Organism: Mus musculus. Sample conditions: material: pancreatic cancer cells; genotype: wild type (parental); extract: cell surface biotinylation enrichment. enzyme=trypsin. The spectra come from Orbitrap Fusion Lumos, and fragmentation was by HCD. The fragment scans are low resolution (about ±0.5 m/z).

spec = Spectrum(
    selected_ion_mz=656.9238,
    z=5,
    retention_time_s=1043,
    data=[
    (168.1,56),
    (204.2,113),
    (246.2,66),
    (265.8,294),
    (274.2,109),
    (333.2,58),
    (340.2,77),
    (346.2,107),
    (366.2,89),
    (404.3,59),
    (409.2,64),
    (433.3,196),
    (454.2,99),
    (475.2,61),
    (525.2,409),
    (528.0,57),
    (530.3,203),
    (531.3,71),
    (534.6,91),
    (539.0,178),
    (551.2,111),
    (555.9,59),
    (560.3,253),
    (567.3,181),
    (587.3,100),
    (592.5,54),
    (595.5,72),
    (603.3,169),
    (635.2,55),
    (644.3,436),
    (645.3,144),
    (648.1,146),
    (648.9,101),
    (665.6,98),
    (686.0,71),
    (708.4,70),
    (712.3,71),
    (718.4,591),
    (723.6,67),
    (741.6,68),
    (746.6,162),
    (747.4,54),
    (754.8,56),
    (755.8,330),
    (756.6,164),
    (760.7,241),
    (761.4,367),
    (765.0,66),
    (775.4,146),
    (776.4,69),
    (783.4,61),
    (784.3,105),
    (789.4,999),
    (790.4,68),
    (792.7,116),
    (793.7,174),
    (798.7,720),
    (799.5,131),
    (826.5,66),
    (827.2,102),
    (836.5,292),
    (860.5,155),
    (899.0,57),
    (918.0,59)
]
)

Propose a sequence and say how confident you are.
GAPPAREPELSHSGSERPEHTGLLMGGPSGGGR - 99%

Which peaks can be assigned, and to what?
* 265.8 = y6(2+)
* 340.2 = b7(2+)
* 346.2 = y4
* 366.2 = a5
* 433.3 = y5
* 530.3 = y6
* 531.3 = y6 13C
* 587.3 = y7
* 644.3 = y8
* 645.3 = y8 13C
* 648.9 = y14(2+)
* 665.6 = b13(2+)
* 775.4 = y9
* 798.7 = b23(3+)